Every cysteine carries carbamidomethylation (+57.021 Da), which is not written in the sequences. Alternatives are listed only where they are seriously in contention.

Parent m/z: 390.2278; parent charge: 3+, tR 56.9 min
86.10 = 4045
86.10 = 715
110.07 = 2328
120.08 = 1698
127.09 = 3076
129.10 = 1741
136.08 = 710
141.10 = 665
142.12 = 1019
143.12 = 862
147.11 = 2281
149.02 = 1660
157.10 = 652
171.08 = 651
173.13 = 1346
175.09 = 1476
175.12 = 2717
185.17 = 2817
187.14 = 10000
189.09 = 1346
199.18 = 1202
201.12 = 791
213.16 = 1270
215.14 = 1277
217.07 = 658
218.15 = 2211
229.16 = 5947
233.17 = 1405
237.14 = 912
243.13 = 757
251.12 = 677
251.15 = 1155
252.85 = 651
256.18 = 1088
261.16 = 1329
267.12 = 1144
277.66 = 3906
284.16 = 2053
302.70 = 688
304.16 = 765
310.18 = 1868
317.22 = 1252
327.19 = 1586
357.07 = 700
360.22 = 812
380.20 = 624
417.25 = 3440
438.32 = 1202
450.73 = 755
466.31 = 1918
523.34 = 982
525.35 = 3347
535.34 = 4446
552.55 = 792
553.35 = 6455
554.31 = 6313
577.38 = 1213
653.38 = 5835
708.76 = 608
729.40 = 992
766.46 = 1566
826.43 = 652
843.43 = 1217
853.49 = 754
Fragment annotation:
ion	m/z
L/I immonium	86.10
H immonium	110.07
y1	175.12
a2	187.14
b2	215.14
y4++	277.66
y2	304.16
y5++	327.19
internal-HLE	380.20
y3	417.25
y4	554.31
y5	653.38
y6	766.46
y7	853.49
Match: TLTSIVHLER
ID confidence: very strong
Theoretical neutral mass: 1167.6612 Da; Intensity explained: 37%; Backbone bonds with an ion: 8 of 9; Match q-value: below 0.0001; Protein: E3 ubiquitin-protein ligase HUWE1 (HUWE1, Q7Z6Z7); Location: 330-339; Organism: Homo sapiens

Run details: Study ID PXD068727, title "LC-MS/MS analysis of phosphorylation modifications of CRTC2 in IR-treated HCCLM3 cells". Species: Homo sapiens. The study sought interaction partners and phosphorylation sites of CRTC2 after DNA damage. Recorded for this sample: strain: HCCLM3; material: cells; treatment: ionizing irradiation; extract: CRTC2 pull-down, tryptic digest. Proteins were digested with trypsin. Acquired on Orbitrap Eclipse with HCD.